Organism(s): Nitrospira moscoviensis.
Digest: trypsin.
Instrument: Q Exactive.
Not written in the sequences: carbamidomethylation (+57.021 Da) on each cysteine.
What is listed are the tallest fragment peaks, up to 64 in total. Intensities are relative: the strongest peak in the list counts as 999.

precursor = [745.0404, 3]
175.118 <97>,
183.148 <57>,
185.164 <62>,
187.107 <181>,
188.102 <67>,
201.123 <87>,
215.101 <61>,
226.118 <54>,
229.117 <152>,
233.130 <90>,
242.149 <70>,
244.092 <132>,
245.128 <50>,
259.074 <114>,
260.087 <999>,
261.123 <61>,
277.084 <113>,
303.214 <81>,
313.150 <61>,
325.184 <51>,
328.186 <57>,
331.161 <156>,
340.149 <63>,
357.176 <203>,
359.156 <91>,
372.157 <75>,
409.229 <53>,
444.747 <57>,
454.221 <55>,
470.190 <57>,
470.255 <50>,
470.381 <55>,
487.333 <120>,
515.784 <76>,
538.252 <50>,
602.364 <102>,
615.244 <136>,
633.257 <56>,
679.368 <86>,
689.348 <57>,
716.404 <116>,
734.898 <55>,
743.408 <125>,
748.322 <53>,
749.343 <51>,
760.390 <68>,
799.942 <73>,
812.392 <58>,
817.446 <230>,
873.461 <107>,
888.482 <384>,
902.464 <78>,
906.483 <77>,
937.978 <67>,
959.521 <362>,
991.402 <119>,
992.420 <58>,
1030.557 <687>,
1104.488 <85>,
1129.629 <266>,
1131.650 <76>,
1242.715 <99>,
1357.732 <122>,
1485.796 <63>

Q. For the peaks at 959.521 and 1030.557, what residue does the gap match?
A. Delta = 71.036; match: alanine (A) (residue mass 71.037).

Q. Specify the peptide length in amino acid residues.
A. It contains 21 residues.

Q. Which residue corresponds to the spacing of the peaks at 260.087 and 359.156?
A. A gap of 99.069 fits valine (V), residue mass 99.068.

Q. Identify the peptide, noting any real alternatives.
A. SGDVEM(+15.99)LQDLVAAATNDALRK
Est. probability: 99%
Other contenders: nothing close

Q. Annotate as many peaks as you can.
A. int. DV-CO = 187.107, int. VE-CO = 201.123, int. DV = 215.101, int. VE = 229.117, int. M(+15.99)L-CO = 233.130, int. LQ = 242.149, int. QD = 244.092, int. EM(+15.99)-H2O = 259.074, b3 = 260.087, int. M(+15.99)L = 261.123, int. EM(+15.99) = 277.084, y2 = 303.214, int. DLV = 328.186, a4 = 331.161, int. LQD = 357.176, b4 = 359.156, y7++ = 409.229, y8++ = 444.747, b5-H2O = 470.190, y4 = 487.333, y10++ = 515.784, y5 = 602.364, y13++ = 679.368, y6 = 716.404, y14-NH3++ = 734.898, y14++ = 743.408, b7 = 748.322, y15++ = 799.942, y7 = 817.446, y16++ = 873.461, y8 = 888.482, y17++ = 937.978, y9 = 959.521, b9 = 991.402, y10 = 1030.557, b10 = 1104.488, y11 = 1129.629, y12 = 1242.715, y13 = 1357.732, y14 = 1485.796

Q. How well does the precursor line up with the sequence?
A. The computed m/z is 745.0425; the error is therefore -2.8 ppm.

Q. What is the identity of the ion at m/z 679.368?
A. m/z 679.368 is due to y13++, that is, the last 13 residues (DLVAAATNDALRK), charge 2+.

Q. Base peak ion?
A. m/z 260.087: b3, the first 3 residues (SGD), charge 1+.